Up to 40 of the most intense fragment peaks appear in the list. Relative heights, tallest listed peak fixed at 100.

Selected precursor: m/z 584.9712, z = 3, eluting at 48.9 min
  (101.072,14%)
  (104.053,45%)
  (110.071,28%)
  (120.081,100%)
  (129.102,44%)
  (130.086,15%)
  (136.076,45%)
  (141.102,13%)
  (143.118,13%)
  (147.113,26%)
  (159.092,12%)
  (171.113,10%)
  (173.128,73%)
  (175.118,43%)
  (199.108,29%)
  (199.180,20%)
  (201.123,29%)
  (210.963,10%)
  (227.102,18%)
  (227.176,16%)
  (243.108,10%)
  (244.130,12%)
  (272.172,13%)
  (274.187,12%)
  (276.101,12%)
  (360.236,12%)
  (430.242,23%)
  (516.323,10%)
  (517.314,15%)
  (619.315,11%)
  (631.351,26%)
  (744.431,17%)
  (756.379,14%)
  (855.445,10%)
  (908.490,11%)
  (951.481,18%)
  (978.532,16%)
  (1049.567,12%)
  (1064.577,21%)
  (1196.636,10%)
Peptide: SGMASGVVIESFLDKGR
Assignment confidence: fairly confident, 90%
Elemental formula: C75H125N21O25S; Intensity explained: 30%; Bond coverage: 5 of 16; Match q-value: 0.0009; Observed mass: 1751.892 Da; Residues the ladder does not order: S1-M3, A4-V8, E10-D14, K15-G16
Peaks accounted for:
y1: 175.118
y3: 360.236
y8: 951.481
y9: 1064.577
b3: 276.101
int(SGV): 244.130
immonium M: 104.053
immonium F: 120.081

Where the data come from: Digestion was done with trypsin. Acquisition instrument: Q Exactive HF.